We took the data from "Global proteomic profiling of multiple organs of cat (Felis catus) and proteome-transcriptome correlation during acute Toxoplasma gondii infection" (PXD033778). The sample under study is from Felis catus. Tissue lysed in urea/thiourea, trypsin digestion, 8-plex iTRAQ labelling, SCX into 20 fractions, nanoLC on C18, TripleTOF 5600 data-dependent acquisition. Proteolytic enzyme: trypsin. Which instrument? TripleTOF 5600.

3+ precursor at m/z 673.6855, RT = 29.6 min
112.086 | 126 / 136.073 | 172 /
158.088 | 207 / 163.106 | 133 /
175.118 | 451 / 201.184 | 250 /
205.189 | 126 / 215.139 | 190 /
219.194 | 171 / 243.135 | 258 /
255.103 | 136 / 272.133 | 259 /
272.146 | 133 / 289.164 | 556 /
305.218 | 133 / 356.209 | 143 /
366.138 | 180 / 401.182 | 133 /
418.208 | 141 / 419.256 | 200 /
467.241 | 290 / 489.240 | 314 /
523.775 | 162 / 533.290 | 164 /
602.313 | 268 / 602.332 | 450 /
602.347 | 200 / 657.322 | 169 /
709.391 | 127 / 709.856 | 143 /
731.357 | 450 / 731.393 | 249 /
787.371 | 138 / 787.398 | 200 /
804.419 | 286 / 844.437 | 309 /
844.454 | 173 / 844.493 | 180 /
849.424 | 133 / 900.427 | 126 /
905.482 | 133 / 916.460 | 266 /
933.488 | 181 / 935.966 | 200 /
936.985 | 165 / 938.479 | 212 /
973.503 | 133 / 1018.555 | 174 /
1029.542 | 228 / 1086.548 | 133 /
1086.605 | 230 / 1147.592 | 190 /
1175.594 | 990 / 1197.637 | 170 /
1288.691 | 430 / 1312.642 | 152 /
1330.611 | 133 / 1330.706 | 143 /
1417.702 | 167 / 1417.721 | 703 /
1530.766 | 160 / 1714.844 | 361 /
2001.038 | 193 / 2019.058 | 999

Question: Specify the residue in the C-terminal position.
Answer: R = arginine.

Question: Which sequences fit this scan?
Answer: [iTRAQ8plex]-NNRDELELELAENR
Certainty: 0.99

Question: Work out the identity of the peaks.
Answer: 175.118 = y1 +R, 289.164 = y2 +N, 418.208 = y3 +E, 489.240 = y4 +A, 602.332 = y5 +L, 731.357 = y6 +E, 844.454 = y7 +L, 973.503 = y8 +E, 419.256 = b1 +[iTRAQ8plex]-N, 533.290 = b2 +N, 804.419 = b4 +RD, 467.241 = b5 2+ +E, 523.775 = b6 2+ +L, 1175.594 = b7 +E, 1288.691 = b8 +L, 1417.721 = b9 +E, 272.133 = y2-NH3, 401.182 = y3-NH3, 1312.642 = y11-H2O, 657.322 = y11-NH3 2+, 787.398 = b4-NH3, 916.460 = b5-NH3, 1029.542 = b6-NH3, 215.139 = int EL-CO, 243.135 = int EL, 112.086 = imm R-NH3

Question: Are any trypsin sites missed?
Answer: Yes, 1; the enzyme did not cut after R3.

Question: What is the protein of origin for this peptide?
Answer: Nuclear mitotic apparatus protein 1 N-terminal hook domain-containing protein (NUMA1, A0ABI8A9V2), residues 227 to 240.